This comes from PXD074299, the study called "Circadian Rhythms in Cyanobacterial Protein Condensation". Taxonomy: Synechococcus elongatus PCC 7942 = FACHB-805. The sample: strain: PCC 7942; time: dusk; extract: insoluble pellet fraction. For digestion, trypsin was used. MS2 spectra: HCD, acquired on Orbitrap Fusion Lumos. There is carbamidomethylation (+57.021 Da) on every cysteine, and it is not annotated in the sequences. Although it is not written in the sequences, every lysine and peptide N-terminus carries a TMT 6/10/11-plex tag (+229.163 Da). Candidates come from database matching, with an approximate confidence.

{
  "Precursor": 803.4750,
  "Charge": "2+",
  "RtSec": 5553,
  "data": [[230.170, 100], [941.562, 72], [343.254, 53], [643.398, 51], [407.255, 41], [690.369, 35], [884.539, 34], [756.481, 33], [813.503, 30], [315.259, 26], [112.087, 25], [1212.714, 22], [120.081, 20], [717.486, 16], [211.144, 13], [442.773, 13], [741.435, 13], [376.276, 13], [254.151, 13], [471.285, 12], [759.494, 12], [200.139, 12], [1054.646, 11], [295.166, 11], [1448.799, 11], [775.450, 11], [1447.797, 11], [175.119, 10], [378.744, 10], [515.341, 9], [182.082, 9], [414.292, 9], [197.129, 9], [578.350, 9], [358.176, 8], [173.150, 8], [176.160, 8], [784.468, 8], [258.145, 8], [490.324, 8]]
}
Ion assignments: 182.082 y1, 295.166 y2, 343.254 b1, 414.292 b2, 515.341 b3, 643.398 b4, 756.481 b5, 813.503 b6, 884.539 b7, 941.562 b8, 1054.646 b9, 1212.714 b11, 315.259 a1, 258.145 int TGV, 230.170 whole tag
Hits:
1. LATQIGAGLTGVLY, 99%
Formula: C71[13C]4H125N16[15N]O21
Backbone bonds with an ion: 12 of 13
Protein match: UvrABC system protein A (uvrA, Q31PZ0)
Organism: Synechococcus elongatus
Observed mass: 1604.935 Da
Cleavage: one end was not made by the enzyme